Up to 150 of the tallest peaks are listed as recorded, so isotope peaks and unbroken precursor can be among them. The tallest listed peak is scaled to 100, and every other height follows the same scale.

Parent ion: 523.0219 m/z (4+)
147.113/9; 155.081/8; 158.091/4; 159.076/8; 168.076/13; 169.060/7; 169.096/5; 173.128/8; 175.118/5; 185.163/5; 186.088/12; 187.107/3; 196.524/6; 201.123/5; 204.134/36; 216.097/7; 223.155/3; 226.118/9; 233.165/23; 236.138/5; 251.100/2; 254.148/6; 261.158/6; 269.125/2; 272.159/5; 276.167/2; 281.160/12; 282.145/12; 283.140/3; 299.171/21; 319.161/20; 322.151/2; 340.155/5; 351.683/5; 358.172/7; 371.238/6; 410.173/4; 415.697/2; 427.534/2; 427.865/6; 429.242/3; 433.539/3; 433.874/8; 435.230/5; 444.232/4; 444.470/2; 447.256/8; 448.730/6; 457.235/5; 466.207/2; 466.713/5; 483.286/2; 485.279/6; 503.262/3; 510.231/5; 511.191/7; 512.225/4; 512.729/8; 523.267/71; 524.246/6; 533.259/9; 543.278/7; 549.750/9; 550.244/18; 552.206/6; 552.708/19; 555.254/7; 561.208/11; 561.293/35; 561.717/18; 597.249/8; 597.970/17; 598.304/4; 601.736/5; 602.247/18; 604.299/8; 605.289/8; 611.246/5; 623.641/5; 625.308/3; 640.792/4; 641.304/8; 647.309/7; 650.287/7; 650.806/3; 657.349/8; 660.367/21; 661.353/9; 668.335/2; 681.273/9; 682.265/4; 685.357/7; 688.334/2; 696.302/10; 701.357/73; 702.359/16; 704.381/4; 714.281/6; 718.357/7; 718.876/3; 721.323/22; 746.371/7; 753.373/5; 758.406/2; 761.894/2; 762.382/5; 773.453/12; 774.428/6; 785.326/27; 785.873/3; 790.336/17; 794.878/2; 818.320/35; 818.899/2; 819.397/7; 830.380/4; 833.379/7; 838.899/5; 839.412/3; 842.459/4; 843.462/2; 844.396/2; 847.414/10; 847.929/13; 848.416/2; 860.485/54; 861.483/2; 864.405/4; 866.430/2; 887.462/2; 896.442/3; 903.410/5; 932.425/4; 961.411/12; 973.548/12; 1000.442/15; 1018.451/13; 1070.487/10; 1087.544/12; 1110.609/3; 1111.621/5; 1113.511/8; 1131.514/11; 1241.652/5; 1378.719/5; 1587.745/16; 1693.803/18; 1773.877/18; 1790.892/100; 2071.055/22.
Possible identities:
1. QGLPGNSGHMHISLVNKDGK 99%
Calculated mass: 2088.0535 Da
Intensity explained: 32%
Bond coverage: 13 of 19
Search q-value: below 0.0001
Protein's organism: Sordaria macrospora
Precursor neutral mass: 2088.058 Da
Matched peaks: 147.11 y1 +K, 204.13 y2 +G, 319.16 y3 +D, 447.26 y4 +K, 561.29 y5 +N, 660.37 y6 +V, 773.45 y7 +L, 860.49 y8 +S, 1241.65 y11 +MHI, 1378.72 y12 +H, 761.89 y14^2+ +SG, 1790.89 y17 +PGN, 186.09 b2 +QG, 299.17 b3 +L, 187.11 y2-17, 429.24 y4-18, 753.37 y14-17^2+, 1773.88 y17-17, 168.08 b2-18, 169.06 b2-17, 281.16 b3-18, 282.15 b3-17, 435.23 b5-18, 830.38 b9-18, 415.70 b9-18^2+, 549.75 b11-18^2+, 550.24 b11-17^2+, 158.09 a2, 269.13 internal PGN, 358.17 internal NKD, 861.48 y8 13C

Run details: Taxonomy: Sordaria macrospora. Experimental condition: strain: R19027 (wild type); genotype: wild type; genome: PRJNA391581; material: mycelium; time: 7 days; medium: BMM liquid medium; method: trypsin digestion, pH 8. The digesting enzyme was trypsin.